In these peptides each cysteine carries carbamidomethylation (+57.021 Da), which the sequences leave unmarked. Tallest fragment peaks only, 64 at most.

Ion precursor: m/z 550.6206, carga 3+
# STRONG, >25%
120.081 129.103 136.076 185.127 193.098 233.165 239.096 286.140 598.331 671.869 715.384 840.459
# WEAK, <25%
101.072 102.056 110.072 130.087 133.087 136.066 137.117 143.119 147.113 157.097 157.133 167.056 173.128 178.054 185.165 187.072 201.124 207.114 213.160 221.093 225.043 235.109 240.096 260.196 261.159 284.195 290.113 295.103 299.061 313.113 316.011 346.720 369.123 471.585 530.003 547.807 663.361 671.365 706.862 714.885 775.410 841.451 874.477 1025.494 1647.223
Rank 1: GYSFTTTAER[Label:13C(6)15N(4)]EIVR[Label:13C(6)15N(4)]
Conf.: almost certain
Elemental formula: C59[13C]12H112N12[15N]8O24; Theoretical neutral mass: 1648.8324 Da; Explained intensity: 57%; Stretches of unproven order: G1-Y2, T6-E9, R10-I12
Annotation: 185.13 -> y1; 284.20 -> y2; 346.72 -> y5^2; 547.81 -> y9^2; 598.33 -> y10^2; 671.87 -> y11^2; 715.38 -> y12^2; 221.09 -> b2; 706.86 -> y12-NH3^2; 290.11 -> b3-H2O; 193.10 -> a2; 185.17 -> int IV-CO; 207.11 -> int SF-CO; 213.16 -> int IV; 235.11 -> int SF; 102.06 -> immonium E; 120.08 -> immonium F; 136.08 -> immonium Y

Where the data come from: Experimental condition: organism: Homo sapiens; hepatitis C virus; strain: Huh7.5; material: cell lysate streptavidin pull-down; extract: biotinylated proteins, streptavidin enrichment, in-gel trypsin digest. Proteins were subjected to digestion with trypsin. MS/MS on Q Exactive, fragmentation by HCD.